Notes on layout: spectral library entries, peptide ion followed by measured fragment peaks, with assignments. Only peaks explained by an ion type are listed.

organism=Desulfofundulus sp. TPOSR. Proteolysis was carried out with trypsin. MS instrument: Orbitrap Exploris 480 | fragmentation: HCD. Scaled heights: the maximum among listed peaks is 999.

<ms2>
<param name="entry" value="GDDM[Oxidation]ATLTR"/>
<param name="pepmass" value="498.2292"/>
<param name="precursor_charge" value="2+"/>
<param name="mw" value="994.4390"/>
<peaks>
<Peak peak_mz="112.087" intensity="59" annotation="imm. R-NH3"/>
<Peak peak_mz="145.061" intensity="69" annotation="a2"/>
<Peak peak_mz="158.094" intensity="80" annotation="y1-NH3"/>
<Peak peak_mz="173.057" intensity="132" annotation="b2"/>
<Peak peak_mz="175.120" intensity="486" annotation="y1"/>
<Peak peak_mz="259.143" intensity="63" annotation="y2-NH3"/>
<Peak peak_mz="270.075" intensity="85" annotation="b3-H2O"/>
<Peak peak_mz="276.168" intensity="237" annotation="y2"/>
<Peak peak_mz="288.083" intensity="330" annotation="b3"/>
<Peak peak_mz="354.692" intensity="77" annotation="y6(2+)"/>
<Peak peak_mz="389.253" intensity="372" annotation="y3"/>
<Peak peak_mz="466.230" intensity="453" annotation="p-CH4SO(2+)"/>
<Peak peak_mz="490.301" intensity="711" annotation="y4"/>
<Peak peak_mz="543.208" intensity="60" annotation="b6-CH4SO"/>
<Peak peak_mz="543.327" intensity="155" annotation="y5-H2O"/>
<Peak peak_mz="561.337" intensity="999" annotation="y5"/>
<Peak peak_mz="644.373" intensity="177" annotation="y6-CH4SO"/>
<Peak peak_mz="708.375" intensity="79" annotation="y6"/>
<Peak peak_mz="759.405" intensity="137" annotation="y7-CH4SO"/>
<Peak peak_mz="823.407" intensity="83" annotation="y7"/>
</peaks>
</ms2>
Confidence: high

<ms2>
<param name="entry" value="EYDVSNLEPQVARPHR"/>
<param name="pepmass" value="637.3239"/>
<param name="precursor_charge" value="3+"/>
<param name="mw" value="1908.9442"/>
<peaks>
<Peak peak_mz="102.056" intensity="51" annotation="a1"/>
<Peak peak_mz="110.072" intensity="90" annotation="imm. H"/>
<Peak peak_mz="136.076" intensity="156" annotation="imm. Y"/>
<Peak peak_mz="175.120" intensity="300" annotation="y1"/>
<Peak peak_mz="187.109" intensity="111" annotation="internal VS"/>
<Peak peak_mz="265.119" intensity="256" annotation="a2"/>
<Peak peak_mz="275.104" intensity="152" annotation="b2-H2O"/>
<Peak peak_mz="390.131" intensity="233" annotation="b3-H2O"/>
<Peak peak_mz="408.143" intensity="81" annotation="b3"/>
<Peak peak_mz="409.231" intensity="49" annotation="y3"/>
<Peak peak_mz="480.780" intensity="282" annotation="y8(2+)"/>
<Peak peak_mz="545.299" intensity="167" annotation="y9(2+)"/>
<Peak peak_mz="593.327" intensity="49" annotation="y10-NH3(2+)"/>
<Peak peak_mz="601.842" intensity="159" annotation="y10(2+)"/>
<Peak peak_mz="650.351" intensity="58" annotation="y11-NH3(2+)"/>
<Peak peak_mz="658.868" intensity="317" annotation="y11(2+)"/>
<Peak peak_mz="693.868" intensity="108" annotation="y12-NH3(2+)"/>
<Peak peak_mz="702.381" intensity="999" annotation="y12(2+)"/>
<Peak peak_mz="751.914" intensity="226" annotation="y13(2+)"/>
<Peak peak_mz="809.432" intensity="416" annotation="y14(2+)"/>
<Peak peak_mz="943.521" intensity="83" annotation="y8-NH3"/>
</peaks>
</ms2>
Confidence: high

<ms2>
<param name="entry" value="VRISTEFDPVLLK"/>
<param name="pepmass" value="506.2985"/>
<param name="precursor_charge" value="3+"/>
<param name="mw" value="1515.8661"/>
<peaks>
<Peak peak_mz="102.055" intensity="292" annotation="imm. E"/>
<Peak peak_mz="120.081" intensity="999" annotation="imm. F"/>
<Peak peak_mz="129.103" intensity="144" annotation="y1-H2O"/>
<Peak peak_mz="130.087" intensity="67" annotation="y1-NH3"/>
<Peak peak_mz="147.113" intensity="121" annotation="y1"/>
<Peak peak_mz="169.135" intensity="91" annotation="internal PV-CO"/>
<Peak peak_mz="197.130" intensity="98" annotation="internal PV"/>
<Peak peak_mz="235.110" intensity="72" annotation="internal FD-CO"/>
<Peak peak_mz="239.152" intensity="72" annotation="b2-NH3"/>
<Peak peak_mz="256.176" intensity="80" annotation="b2"/>
<Peak peak_mz="260.199" intensity="92" annotation="y2"/>
<Peak peak_mz="263.104" intensity="145" annotation="internal FD"/>
<Peak peak_mz="285.206" intensity="192" annotation="y5(2+)"/>
<Peak peak_mz="310.213" intensity="199" annotation="internal PVL"/>
<Peak peak_mz="312.158" intensity="86" annotation="internal DPV"/>
<Peak peak_mz="373.283" intensity="196" annotation="y3"/>
<Peak peak_mz="423.299" intensity="42" annotation="internal PVLL"/>
<Peak peak_mz="425.242" intensity="73" annotation="internal DPVL"/>
<Peak peak_mz="438.286" intensity="32" annotation="b4-H2O"/>
<Peak peak_mz="456.296" intensity="97" annotation="b4"/>
<Peak peak_mz="472.350" intensity="48" annotation="y4"/>
<Peak peak_mz="529.347" intensity="79" annotation="a5"/>
<Peak peak_mz="557.345" intensity="236" annotation="b5"/>
<Peak peak_mz="569.405" intensity="768" annotation="y5"/>
<Peak peak_mz="658.392" intensity="140" annotation="a6"/>
<Peak peak_mz="668.372" intensity="59" annotation="b6-H2O"/>
<Peak peak_mz="684.432" intensity="218" annotation="y6"/>
<Peak peak_mz="686.385" intensity="754" annotation="b6"/>
<Peak peak_mz="805.460" intensity="40" annotation="a7"/>
<Peak peak_mz="831.504" intensity="144" annotation="y7"/>
<Peak peak_mz="833.460" intensity="71" annotation="b7"/>
<Peak peak_mz="930.473" intensity="33" annotation="b8-H2O"/>
<Peak peak_mz="948.488" intensity="141" annotation="b8"/>
</peaks>
</ms2>
Confidence: high

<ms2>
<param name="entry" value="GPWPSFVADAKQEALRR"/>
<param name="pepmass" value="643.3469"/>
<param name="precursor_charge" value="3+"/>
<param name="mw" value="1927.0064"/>
<peaks>
<Peak peak_mz="101.071" intensity="19" annotation="imm. Q"/>
<Peak peak_mz="102.055" intensity="26" annotation="imm. E"/>
<Peak peak_mz="120.081" intensity="42" annotation="imm. F"/>
<Peak peak_mz="127.087" intensity="169" annotation="a2"/>
<Peak peak_mz="143.118" intensity="60" annotation="internal VA-CO"/>
<Peak peak_mz="155.082" intensity="196" annotation="b2"/>
<Peak peak_mz="157.134" intensity="62" annotation="internal AL-CO"/>
<Peak peak_mz="159.092" intensity="175" annotation="imm. W"/>
<Peak peak_mz="166.114" intensity="22" annotation="y2(2+)"/>
<Peak peak_mz="171.114" intensity="55" annotation="internal VA"/>
<Peak peak_mz="175.119" intensity="78" annotation="y1"/>
<Peak peak_mz="185.128" intensity="41" annotation="internal AL"/>
<Peak peak_mz="284.139" intensity="18" annotation="internal PW"/>
<Peak peak_mz="313.169" intensity="22" annotation="a3"/>
<Peak peak_mz="341.161" intensity="73" annotation="b3"/>
<Peak peak_mz="486.296" intensity="57" annotation="y8(2+)"/>
<Peak peak_mz="529.957" intensity="48" annotation="y14(3+)"/>
<Peak peak_mz="579.323" intensity="32" annotation="y10(2+)"/>
<Peak peak_mz="627.361" intensity="20" annotation="y5-NH3"/>
<Peak peak_mz="628.850" intensity="29" annotation="y11(2+)"/>
<Peak peak_mz="702.404" intensity="56" annotation="y12(2+)"/>
<Peak peak_mz="745.911" intensity="99" annotation="y13(2+)"/>
<Peak peak_mz="785.428" intensity="50" annotation="y14-H2O(2+)"/>
<Peak peak_mz="785.923" intensity="81" annotation="y14-NH3(2+)"/>
<Peak peak_mz="794.437" intensity="999" annotation="y14(2+)"/>
<Peak peak_mz="887.480" intensity="116" annotation="y15(2+)"/>
<Peak peak_mz="971.579" intensity="20" annotation="y8"/>
</peaks>
</ms2>
Confidence: high

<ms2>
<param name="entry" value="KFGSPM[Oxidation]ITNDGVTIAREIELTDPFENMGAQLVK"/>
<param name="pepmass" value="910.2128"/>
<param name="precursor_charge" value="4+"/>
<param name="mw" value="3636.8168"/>
<peaks>
<Peak peak_mz="120.081" intensity="112" annotation="imm. F"/>
<Peak peak_mz="129.103" intensity="127" annotation="y1-H2O"/>
<Peak peak_mz="130.087" intensity="66" annotation="y1-NH3"/>
<Peak peak_mz="147.114" intensity="162" annotation="y1"/>
<Peak peak_mz="246.184" intensity="71" annotation="y2"/>
<Peak peak_mz="359.267" intensity="64" annotation="y3"/>
<Peak peak_mz="374.173" intensity="141" annotation="internal PFE"/>
<Peak peak_mz="420.226" intensity="52" annotation="b4"/>
<Peak peak_mz="487.330" intensity="45" annotation="y4"/>
<Peak peak_mz="488.217" intensity="77" annotation="internal PFEN"/>
<Peak peak_mz="558.367" intensity="54" annotation="y5"/>
<Peak peak_mz="608.322" intensity="43" annotation="y11-H2O(2+)"/>
<Peak peak_mz="608.813" intensity="61" annotation="y11-NH3(2+)"/>
<Peak peak_mz="609.313" intensity="61" annotation="y11-NH3(2+) isotope"/>
<Peak peak_mz="615.387" intensity="348" annotation="y6"/>
<Peak peak_mz="617.319" intensity="405" annotation="y11(2+)"/>
<Peak peak_mz="674.842" intensity="44" annotation="y12(2+)"/>
<Peak peak_mz="746.432" intensity="150" annotation="y7"/>
<Peak peak_mz="860.468" intensity="275" annotation="y8"/>
<Peak peak_mz="878.458" intensity="52" annotation="b8"/>
<Peak peak_mz="917.475" intensity="50" annotation="b17(2+)"/>
<Peak peak_mz="971.507" intensity="44" annotation="y9-H2O"/>
<Peak peak_mz="972.499" intensity="58" annotation="y9-NH3"/>
<Peak peak_mz="974.007" intensity="137" annotation="b18(2+)"/>
<Peak peak_mz="989.506" intensity="217" annotation="y9"/>
<Peak peak_mz="1030.022" intensity="47" annotation="b19-NH3(2+)"/>
<Peak peak_mz="1038.536" intensity="327" annotation="b19(2+)"/>
<Peak peak_mz="1095.092" intensity="126" annotation="b20(2+)"/>
<Peak peak_mz="1136.581" intensity="170" annotation="y10"/>
<Peak peak_mz="1137.587" intensity="171" annotation="y20(2+)"/>
<Peak peak_mz="1145.604" intensity="93" annotation="b21(2+)"/>
<Peak peak_mz="1164.554" intensity="79" annotation="b11"/>
<Peak peak_mz="1188.126" intensity="59" annotation="y21(2+)"/>
<Peak peak_mz="1194.122" intensity="64" annotation="b22-H2O(2+)"/>
<Peak peak_mz="1194.599" intensity="116" annotation="b22-NH3(2+)"/>
<Peak peak_mz="1203.116" intensity="551" annotation="b22(2+)"/>
<Peak peak_mz="1203.618" intensity="999" annotation="b22(2+) isotope"/>
<Peak peak_mz="1233.649" intensity="151" annotation="y11"/>
</peaks>
</ms2>
Confidence: high